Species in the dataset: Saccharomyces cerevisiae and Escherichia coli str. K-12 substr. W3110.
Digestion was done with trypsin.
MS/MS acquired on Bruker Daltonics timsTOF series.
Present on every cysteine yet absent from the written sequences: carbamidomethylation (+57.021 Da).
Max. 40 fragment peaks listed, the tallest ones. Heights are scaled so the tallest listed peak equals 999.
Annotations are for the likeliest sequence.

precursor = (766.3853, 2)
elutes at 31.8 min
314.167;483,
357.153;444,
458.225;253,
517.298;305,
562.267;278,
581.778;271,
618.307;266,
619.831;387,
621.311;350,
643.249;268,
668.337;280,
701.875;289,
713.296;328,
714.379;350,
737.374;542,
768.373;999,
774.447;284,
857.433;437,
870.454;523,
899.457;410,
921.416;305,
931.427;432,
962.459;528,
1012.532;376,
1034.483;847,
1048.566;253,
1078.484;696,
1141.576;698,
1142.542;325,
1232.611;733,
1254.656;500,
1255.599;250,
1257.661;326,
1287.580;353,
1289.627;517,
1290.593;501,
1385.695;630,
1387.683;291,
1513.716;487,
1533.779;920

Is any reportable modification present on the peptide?
No, there is none to report.

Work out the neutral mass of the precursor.
Evaluating 2 × (m/z − 1.00728) gives 1530.756 Da.

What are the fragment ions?
- y9, 1034.483
- y12 +AAL, 1289.627
- b3 +IEA, 314.167
- b10, 1012.532
- b11 +E, 1141.576
- b12 +L, 1254.656
- b13 +M, 1385.695
- int. KEAE, 458.225

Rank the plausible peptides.
IEAALADKEAELMQ (almost certain, 99%)

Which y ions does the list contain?
y9 and y12.

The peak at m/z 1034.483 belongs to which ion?
The identity of the m/z 1034.483 peak is y9: the last 9 residues (ADKEAELMQ), charge 1+.